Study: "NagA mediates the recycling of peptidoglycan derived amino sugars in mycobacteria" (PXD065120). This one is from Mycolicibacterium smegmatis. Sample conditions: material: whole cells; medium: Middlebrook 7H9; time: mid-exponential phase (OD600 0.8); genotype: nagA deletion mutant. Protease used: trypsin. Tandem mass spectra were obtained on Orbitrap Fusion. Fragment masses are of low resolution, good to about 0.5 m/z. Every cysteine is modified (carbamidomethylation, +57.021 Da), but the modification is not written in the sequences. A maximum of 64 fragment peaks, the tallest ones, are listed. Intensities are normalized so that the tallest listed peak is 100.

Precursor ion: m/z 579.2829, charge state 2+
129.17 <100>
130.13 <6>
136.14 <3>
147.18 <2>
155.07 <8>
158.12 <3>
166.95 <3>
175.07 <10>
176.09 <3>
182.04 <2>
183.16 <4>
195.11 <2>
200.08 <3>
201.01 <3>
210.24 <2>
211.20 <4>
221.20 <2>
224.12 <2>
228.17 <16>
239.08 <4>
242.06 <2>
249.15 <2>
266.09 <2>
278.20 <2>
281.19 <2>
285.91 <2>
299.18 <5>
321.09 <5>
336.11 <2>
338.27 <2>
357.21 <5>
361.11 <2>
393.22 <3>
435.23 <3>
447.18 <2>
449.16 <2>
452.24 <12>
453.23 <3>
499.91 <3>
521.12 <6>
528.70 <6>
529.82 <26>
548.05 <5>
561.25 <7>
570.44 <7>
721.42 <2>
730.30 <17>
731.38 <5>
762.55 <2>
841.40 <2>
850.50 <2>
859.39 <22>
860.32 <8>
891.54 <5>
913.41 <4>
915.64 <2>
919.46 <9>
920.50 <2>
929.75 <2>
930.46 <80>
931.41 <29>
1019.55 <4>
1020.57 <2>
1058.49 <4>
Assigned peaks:
* 175.07 = y1+
* 338.27 = y2+
* 452.24 = y3+
* 730.30 = y5+
* 859.39 = y6+
* 930.46 = y7+
* 1058.49 = y8+
* 529.82 = y8++
* 228.17 = b2+
* 299.18 = b3+
* 158.12 = y1-NH3+
* 321.09 = y2-NH3+
* 435.23 = y3-NH3+
* 841.40 = y6-H2O+
* 913.41 = y7-NH3+
* 210.24 = b2-H2O+
* 211.20 = b2-NH3+
* 281.19 = b3-H2O+
* 136.14 = immonium Y
* 453.23 = y3+ isotope
* 731.38 = y5+ isotope
* 860.32 = y6+ isotope
* 931.41 = y7+ isotope
Sequences that fit:
- VKAEYDNYR, almost certain, 99%
Mods: none
Molecular formula: C51H76N14O17
Theoretical neutral mass: 1156.5513 Da
Precursor error: -0.0 ppm
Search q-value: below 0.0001
Organism: Mycolicibacterium smegmatis
Precursor neutral mass: 1156.551 Da